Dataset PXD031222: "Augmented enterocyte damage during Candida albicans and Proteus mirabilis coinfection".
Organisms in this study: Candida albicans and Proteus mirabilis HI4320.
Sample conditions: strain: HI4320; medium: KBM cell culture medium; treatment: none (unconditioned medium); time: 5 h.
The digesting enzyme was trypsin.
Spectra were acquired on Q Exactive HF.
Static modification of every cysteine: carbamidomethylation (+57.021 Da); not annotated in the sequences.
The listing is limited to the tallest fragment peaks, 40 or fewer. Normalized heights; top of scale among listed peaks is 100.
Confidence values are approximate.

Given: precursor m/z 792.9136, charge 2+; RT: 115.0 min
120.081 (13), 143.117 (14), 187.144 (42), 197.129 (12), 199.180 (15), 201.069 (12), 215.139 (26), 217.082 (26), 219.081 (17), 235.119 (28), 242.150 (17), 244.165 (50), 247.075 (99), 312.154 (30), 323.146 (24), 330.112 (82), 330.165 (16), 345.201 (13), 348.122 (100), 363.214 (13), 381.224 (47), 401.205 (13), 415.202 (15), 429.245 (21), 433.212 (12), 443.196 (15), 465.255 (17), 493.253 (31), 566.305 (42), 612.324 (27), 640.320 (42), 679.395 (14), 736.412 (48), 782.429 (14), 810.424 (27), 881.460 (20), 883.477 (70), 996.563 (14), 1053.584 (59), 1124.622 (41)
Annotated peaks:
| m/z | ion |
|---|---|
| 120.081 | imm. F |
| 187.144 | int(TL-CO) |
| 197.129 | int(TL-H2O) |
| 215.139 | int(TL) |
| 217.082 | int(DT) |
| 219.081 | a2 |
| 235.119 | int(HP) |
| 242.150 | int(LAG) |
| 244.165 | y2 |
| 247.075 | b2 |
| 312.154 | int(DTL-H2O) |
| 323.146 | int(GQH) |
| 330.112 | b3-H2O |
| 330.165 | int(DTL) |
| 348.122 | b3 |
| 363.214 | y3-H2O |
| 381.224 | y3 |
| 401.205 | int(DTLA) |
| 443.196 | b4-H2O |
| 566.305 | y5 |
| 679.395 | y6 |
| 736.412 | y7 |
| 883.477 | y8 |
| 996.563 | y9 |
| 1053.584 | y10 |
| 1124.622 | y11 |
Plausible peptides:
- MDTLAGIFGIGQHPK (99%)
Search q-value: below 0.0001; Stretches of unproven order: M1-D2, G11-Q12, P14-K15